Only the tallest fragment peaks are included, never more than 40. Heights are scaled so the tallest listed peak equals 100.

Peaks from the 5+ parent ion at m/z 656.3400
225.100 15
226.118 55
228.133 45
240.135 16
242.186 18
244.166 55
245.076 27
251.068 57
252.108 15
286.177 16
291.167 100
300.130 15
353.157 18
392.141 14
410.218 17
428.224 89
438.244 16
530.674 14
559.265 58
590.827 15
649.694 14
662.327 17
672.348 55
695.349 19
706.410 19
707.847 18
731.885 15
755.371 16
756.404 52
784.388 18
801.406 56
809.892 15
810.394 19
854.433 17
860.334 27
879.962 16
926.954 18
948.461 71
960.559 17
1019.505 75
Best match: KIKVDEFVTHNLSFDEINKAFELMHSGK via the M+1 peak, probability 0.75 / KIKVDEFVTHN(deam)LSFDEINKAFELMHSGK, probability 0.10
A deamidated peptide is hard to tell from a heavier isotope of the unmodified one.
Source protein: Alcohol dehydrogenase class-3 (ADH5, P11766)
Location: 339-366
Neutral mass: 3276.664 Da (M+1 peak)
Ions assigned, assuming the first:
225.100 → internal HS
228.133 → internal NL
242.186 → b2
245.076 → internal DE
252.108 → internal HN
291.167 → y3
353.157 → internal THN
392.141 → internal DEF
410.218 → y4-H2O
428.224 → y4
559.265 → y5
590.827 → b10-NH3²⁺
672.348 → y6
756.404 → b13²⁺
809.892 → y14²⁺
810.394 → y14²⁺+i
926.954 → y16²⁺
948.461 → y8
1019.505 → y9

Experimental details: The sample material stems from Homo sapiens. Experimental condition: material: colon mucosa biopsy (sigmoid); clinical group: ulcerative colitis (non-inflamed tissue); method: nanoLC C18, Q Exactive Plus, positive DDA, label-free. Digestion: trypsin. Fragmentation mode: HCD.